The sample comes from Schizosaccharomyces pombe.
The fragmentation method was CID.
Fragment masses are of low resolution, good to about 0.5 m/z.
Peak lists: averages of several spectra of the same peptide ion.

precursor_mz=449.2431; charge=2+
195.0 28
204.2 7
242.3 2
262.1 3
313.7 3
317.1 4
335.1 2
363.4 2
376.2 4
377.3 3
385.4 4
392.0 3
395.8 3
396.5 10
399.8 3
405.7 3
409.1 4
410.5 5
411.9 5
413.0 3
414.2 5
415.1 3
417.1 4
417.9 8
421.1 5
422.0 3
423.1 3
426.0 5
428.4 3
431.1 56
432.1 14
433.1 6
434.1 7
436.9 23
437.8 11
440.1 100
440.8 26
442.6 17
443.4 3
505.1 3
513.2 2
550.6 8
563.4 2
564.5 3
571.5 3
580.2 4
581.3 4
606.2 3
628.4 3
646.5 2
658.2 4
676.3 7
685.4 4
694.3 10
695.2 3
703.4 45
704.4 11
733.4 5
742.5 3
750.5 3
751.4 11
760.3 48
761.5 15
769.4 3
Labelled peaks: 204.2 y2 +GK | 317.1 y3 +I | 703.4 y7 | 760.3 y8 +G | 195.0 b2 +HG | 581.3 b6 | 694.3 b7 +I | 751.4 b8 +G | 685.4 y7-H2O | 676.3 b7-H2O | 733.4 b8-H2O | 440.1 precursor-H2O++ | 695.2 b7 iso1 | 704.4 y7 iso1
First choice: HGPTSTIGK (0.99)
Formula: C38H64N12O13
Calculated mass: 896.4716 Da
Protein match: Protein csx2 (csx2, Q9UUE2)
Organism: Schizosaccharomyces pombe
Residues the ladder does not order: P3-T6